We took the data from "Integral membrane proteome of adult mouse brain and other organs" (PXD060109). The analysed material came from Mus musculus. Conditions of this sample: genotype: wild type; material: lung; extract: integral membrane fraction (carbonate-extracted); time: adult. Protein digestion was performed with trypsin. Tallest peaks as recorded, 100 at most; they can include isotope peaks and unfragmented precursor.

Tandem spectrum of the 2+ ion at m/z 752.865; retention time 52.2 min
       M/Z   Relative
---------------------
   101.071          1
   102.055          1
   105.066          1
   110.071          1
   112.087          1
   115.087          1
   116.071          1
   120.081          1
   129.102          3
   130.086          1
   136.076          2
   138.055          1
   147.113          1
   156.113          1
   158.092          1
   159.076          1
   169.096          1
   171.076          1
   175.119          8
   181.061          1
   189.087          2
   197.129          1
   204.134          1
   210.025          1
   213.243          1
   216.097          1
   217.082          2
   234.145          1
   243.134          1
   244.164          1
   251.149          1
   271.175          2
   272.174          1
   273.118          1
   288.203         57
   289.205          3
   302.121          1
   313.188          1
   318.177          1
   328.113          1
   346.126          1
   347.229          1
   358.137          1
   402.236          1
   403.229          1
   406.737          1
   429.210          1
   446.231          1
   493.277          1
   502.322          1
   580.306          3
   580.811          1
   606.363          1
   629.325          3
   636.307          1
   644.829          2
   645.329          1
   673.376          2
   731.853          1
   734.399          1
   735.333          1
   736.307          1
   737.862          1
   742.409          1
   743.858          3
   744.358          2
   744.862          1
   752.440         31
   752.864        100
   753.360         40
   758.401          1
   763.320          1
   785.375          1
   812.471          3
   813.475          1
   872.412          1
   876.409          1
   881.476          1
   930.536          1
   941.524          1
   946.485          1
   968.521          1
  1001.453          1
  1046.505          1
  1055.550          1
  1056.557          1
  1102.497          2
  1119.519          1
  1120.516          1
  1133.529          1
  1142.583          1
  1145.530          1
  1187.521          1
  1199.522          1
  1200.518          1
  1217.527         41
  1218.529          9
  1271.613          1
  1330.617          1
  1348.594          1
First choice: SEESSSRLPEDIR, 0.99
Modifications: none
Matched intensity: 80%
Cleavages seen: 8 of 12
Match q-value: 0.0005
Source protein: Cytoskeleton-associated protein 4 (Ckap4, Q8BMK4)
Position in protein: 339-351
Taxon: Mus musculus
Precursor neutral mass: 1503.715 Da
Fragment annotation: 175.119 y1, 288.203 y2, 403.229 y3, 629.325 y5, 742.409 y6, 493.277 y8^2, 580.306 y10^2, 644.829 y11^2, 217.082 b2, 346.126 b3, 763.320 b7, 876.409 b8, 1102.497 b10, 1217.527 b11, 1330.617 b12, 158.092 y1-NH3, 271.175 y2-NH3, 881.476 y7-NH3, 968.521 y8-NH3, 1055.550 y9-NH3, 1142.583 y10-NH3, 1271.613 y11-NH3, 328.113 b3-H2O, 1199.522 b11-H2O, 189.087 a2, 743.858 precursor-H2O^2, 752.864 precursor^2, 102.055 immonium E, 112.087 immonium R-NH3, 289.205 y2 iso1, 580.811 y10^2 iso1, 645.329 y11^2 iso1, 744.358 precursor-H2O^2 iso1, 744.862 precursor-H2O^2 iso2, 753.360 precursor^2 iso1, 1056.557 y9-NH3 iso1, 1200.518 b11-H2O iso1, 1218.529 b11 iso1